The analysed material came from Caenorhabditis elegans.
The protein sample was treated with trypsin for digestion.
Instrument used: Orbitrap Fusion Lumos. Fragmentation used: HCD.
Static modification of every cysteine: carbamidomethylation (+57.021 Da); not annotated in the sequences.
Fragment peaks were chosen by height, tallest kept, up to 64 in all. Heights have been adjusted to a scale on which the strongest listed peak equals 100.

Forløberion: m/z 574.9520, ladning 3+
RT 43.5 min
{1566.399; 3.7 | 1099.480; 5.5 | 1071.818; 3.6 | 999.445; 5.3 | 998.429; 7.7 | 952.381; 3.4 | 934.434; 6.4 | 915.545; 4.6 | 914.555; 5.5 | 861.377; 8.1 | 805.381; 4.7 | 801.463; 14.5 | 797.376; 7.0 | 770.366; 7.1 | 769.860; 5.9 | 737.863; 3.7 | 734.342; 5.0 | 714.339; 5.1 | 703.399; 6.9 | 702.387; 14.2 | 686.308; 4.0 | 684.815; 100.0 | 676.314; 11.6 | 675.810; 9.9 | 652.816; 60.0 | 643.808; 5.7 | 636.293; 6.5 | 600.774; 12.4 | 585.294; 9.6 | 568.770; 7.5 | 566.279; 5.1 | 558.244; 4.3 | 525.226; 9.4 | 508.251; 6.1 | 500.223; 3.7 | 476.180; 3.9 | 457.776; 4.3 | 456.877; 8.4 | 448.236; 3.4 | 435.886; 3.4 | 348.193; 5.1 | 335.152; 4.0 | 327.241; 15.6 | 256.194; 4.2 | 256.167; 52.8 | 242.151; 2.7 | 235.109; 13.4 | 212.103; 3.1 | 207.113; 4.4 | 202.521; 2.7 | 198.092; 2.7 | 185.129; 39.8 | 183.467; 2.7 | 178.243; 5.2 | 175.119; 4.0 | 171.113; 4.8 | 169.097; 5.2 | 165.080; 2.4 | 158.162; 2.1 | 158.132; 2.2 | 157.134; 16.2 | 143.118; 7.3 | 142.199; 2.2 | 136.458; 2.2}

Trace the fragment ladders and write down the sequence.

Given a precursor m/z of 574.9520 and a charge of 3+, the neutral mass equals 1721.834 Da.

y series read C-terminus first; origin at water plus a proton (19.018):
y1 175.119: +156.101 = R
y2 335.152: +160.033 = C(+57.02)
y3 448.236: +113.084 = L/I
y4 585.294: +137.058 = H
y5 714.339: +129.045 = E
y6 861.377: +147.038 = M(+15.99)
y7 998.429: +137.052 = H
y8 1099.480: +101.051 = T
From: last y ion; to: whole peptide (MH+); difference: 623.36 = an open gap

b ladder as read from the N-terminus, with a proton (1.007) as the base:
b2 185.129: +184.122 = a gap that could be A + L/I
b3 256.167: +71.038 = A

Across the two ladders, b 256.167 to the complement of y 1099.480: 368.20 = an open gap

From these steps alone: (184.122 Da)A(368.20 Da)THM(+15.99)EHLCR. L stands for leucine or isoleucine, which have the same mass.

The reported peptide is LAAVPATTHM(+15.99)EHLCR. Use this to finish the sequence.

LA weighs 184.121, for the gap of 184.122.
VPAT weighs 368.206, for the gap of 368.20.
Whole peptide: calculated 1721.834 Da, measured 1721.834.

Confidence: 0.99
Explained peaks:
684.815 y11^2
652.816 y11-64^2
256.167 b3
185.129 b2
157.134 a2
600.774 y9^2
676.314 y11-18^2 13C
675.810 y11-18^2
585.294 y4
861.377 y6
998.429 y7
568.770 y9-64^2
143.118 int(AV-28)
770.366 y13^2 13C
797.376 y6-64
636.293 y10^2
934.434 y7-64
508.251 int(PATTH)
769.860 y13^2
1099.480 y8
169.097 int(PA)
714.339 y5
734.342 y12^2
171.113 int(AV)
805.381 y14^2
175.119 y1
335.152 y2
737.863 y13-64^2
448.236 y3
242.151 int(AAV)